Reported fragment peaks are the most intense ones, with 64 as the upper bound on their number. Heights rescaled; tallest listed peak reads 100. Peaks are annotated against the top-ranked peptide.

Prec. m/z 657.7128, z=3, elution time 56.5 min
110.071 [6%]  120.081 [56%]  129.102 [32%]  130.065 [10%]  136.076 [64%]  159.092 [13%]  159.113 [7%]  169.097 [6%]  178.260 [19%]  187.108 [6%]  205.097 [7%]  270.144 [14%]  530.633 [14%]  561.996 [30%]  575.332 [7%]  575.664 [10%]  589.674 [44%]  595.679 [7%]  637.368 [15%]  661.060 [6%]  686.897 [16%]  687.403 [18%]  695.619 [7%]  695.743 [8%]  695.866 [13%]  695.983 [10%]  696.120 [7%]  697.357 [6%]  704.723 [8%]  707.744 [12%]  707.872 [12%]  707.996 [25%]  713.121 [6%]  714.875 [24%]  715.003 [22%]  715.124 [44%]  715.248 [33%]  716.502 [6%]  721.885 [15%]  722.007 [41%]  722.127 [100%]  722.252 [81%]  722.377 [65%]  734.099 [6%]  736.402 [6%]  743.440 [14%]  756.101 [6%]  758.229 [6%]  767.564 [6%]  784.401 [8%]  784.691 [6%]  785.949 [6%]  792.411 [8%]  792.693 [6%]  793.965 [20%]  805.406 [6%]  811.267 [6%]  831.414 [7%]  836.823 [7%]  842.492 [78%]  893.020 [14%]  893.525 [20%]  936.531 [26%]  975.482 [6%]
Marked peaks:
y16²⁺	842.492
y1-H2O	129.102
y16³⁺	561.996
y18²⁺	936.531
y15²⁺	793.965
y17²⁺ isotope	893.525
y13²⁺ isotope	687.403
y13²⁺	686.897
y12²⁺	637.368
y17²⁺	893.020
y14²⁺	743.440
b3-H2O	270.144
a2	159.113
y17³⁺	595.679
b2	187.108
b2-H2O	169.097
Matches:
#1 VSTPTLVEVSRNLGKVGSK (90%)
PTMs: none; Explained intensity: 27%; Bonds covered: 7 of 18; Organism: Homo sapiens; Observed mass: 1970.117 Da; Residues the ladder does not order: E8-K19

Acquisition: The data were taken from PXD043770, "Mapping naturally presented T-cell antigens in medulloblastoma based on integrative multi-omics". The sample was taken from Homo sapiens. Experimental condition: material: brain tumor tissue; clinical group: medulloblastoma; extract: HLA class II immunoprecipitation (Tü39 and L243). Note that the peptides were measured with no protease digestion. Setup: Orbitrap Fusion Lumos, HCD.